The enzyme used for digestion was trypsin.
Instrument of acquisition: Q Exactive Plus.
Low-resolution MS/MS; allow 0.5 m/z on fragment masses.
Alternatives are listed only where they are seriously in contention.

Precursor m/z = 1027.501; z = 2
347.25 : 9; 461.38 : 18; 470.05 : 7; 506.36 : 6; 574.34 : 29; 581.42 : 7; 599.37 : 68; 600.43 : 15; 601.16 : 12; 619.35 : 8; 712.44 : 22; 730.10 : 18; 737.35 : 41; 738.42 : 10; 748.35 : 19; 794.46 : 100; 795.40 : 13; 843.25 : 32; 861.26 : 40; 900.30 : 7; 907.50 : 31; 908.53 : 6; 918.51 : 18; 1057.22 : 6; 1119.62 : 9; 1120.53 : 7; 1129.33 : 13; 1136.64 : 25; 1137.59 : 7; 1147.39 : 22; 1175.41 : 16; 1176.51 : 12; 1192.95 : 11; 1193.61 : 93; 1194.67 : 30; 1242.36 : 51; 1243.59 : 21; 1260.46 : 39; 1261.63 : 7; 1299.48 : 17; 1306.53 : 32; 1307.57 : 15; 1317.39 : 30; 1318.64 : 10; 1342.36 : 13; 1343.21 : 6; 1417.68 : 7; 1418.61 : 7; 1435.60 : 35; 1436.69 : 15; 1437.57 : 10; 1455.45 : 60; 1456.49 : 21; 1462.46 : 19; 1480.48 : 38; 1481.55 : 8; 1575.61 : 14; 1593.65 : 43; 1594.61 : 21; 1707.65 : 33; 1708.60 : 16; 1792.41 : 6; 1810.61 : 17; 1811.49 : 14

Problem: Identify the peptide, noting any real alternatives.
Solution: SMESAIEIGQTLGYINCPK (confident)

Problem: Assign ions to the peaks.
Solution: y7 (794.46), y11 (1193.61), b15 (1593.65), y6 (737.35), b8 (861.26), b12 (1260.46), b14 (1480.48), y13 (1435.60), b16 (1707.65), b8-H2O (843.25), y12 (1306.53), y8 (907.50), y11 M+1 (1194.67), b13 (1317.39), y5 (574.34), y10 (1136.64), b11 (1147.39), b15 M+1 (1594.61), b7 (748.35), b14-H2O (1462.46), y4 (461.38), y17^2 or b9 (918.51), b7-H2O (730.10), b13-H2O (1299.48), b17 (1810.61), y11-H2O (1175.41), b16 M+1 (1708.60), y13 M+1 (1436.69), y12 M+1 (1307.57), b15-H2O (1575.61), b17 M+1 (1811.49), y7 M+1 (795.40), b11-H2O (1129.33), y11-H2O M+1 (1176.51), b6-H2O (601.16), y6 M+1 (738.42), y3 (347.25), b6 (619.35), b14 M+1 (1481.55), y10 M+1 (1137.59), b12 M+1 (1261.63), b9-H2O (900.30), y13-H2O (1417.68), y8 M+1 (908.53), b5 (506.36)

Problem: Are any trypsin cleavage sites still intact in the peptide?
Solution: No site was missed.

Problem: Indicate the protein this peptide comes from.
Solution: Ribonuclease J1 (rnjA, Q45493), residues 258 to 276.